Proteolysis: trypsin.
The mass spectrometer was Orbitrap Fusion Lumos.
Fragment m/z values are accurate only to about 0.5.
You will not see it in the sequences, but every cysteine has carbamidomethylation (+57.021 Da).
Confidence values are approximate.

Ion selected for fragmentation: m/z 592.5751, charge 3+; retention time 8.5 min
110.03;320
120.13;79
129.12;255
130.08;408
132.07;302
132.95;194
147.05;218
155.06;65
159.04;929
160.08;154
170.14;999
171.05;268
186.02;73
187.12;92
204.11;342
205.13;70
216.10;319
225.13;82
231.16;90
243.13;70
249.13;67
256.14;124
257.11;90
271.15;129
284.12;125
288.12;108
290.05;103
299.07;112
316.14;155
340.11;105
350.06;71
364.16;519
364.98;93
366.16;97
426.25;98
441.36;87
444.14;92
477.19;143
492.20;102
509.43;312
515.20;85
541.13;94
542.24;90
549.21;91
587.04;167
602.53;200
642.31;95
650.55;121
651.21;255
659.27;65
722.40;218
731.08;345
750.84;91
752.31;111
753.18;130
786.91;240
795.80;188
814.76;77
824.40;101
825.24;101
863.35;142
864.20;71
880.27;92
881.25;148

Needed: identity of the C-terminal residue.
Lysine, i.e. K.

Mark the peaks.
147.05 (y1), 204.11 (y2), 364.16 (y3), 477.19 (y4), 752.31 (y6), 880.27 (y7), 509.43 (y8²⁺), 340.11 (y8³⁺), 602.53 (y9²⁺), 731.08 (y11²⁺), 795.80 (y12²⁺), 316.14 (b2), 129.12 (y1-H2O), 130.08 (y1-NH3), 186.02 (y2-H2O), 187.12 (y2-NH3), 863.35 (y7-NH3), 288.12 (a2), 650.55 (b9²⁺ or y10²⁺), 110.03 (Imm-H), 159.04 (Imm-W), 364.98 (y3 isotope), 864.20 (y7-NH3 isotope)

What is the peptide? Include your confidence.
WECPWHQCDICGK
P(correct): 99%

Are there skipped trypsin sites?
None were missed.